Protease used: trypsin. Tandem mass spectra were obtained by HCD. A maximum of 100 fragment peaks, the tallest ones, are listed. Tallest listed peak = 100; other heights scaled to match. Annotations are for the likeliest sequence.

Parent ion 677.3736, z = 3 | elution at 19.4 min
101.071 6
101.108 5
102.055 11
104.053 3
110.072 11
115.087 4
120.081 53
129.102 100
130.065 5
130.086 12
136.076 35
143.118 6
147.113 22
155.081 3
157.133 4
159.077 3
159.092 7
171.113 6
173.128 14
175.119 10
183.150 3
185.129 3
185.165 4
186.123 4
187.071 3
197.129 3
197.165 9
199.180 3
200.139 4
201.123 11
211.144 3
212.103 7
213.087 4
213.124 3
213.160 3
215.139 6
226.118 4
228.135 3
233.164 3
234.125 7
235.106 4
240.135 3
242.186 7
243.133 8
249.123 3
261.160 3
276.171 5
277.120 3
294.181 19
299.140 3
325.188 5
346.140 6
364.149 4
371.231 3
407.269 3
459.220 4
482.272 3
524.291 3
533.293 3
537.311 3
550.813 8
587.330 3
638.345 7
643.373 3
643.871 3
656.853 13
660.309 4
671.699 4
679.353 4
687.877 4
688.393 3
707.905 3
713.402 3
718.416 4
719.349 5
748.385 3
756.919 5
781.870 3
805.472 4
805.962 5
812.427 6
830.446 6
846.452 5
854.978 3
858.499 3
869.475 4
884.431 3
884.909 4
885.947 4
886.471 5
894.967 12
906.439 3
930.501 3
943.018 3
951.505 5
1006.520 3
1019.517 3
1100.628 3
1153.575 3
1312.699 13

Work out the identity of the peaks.
147.113 y1 | 294.181 y2 | 407.269 y3 | 858.499 y7 | 1100.628 y9 | 550.813 y9^2 | 1312.699 y11 | 656.853 y11^2 | 713.402 y12^2 | 756.919 y13^2 | 830.446 y14^2 | 894.967 y15^2 | 951.505 y16^2 | 242.186 b2 | 371.231 b3 | 718.416 b6 | 930.501 b8 | 812.427 b14^2 | 129.102 y1-18 | 130.086 y1-17 | 276.171 y2-18 | 748.385 y13-17^2 | 885.947 y15-18^2 | 101.108 a1 | 671.699 precursor-17^3 | 346.140 internal-EFS-18 | 364.149 internal-EFS | 102.055 imm. E | 110.072 imm. H | 120.081 imm. F

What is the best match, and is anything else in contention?
KIEFSLPDLEGRTHIFK
Estimated probability: 99%